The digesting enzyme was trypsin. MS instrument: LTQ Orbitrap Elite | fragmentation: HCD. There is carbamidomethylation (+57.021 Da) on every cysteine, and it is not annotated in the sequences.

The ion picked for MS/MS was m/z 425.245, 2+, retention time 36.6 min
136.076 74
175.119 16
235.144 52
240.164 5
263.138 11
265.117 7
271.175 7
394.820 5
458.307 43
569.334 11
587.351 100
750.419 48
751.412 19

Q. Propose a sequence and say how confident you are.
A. VYEAVLR (98%)

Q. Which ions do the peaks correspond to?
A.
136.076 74 imm. Y
175.119 16 y1
235.144 52 a2
240.164 5 ?
263.138 11 b2
265.117 7 ?
271.175 7 y2-NH3
394.820 5 ?
458.307 43 y4
569.334 11 y5-H2O
587.351 100 y5
750.419 48 y6
751.412 19 ?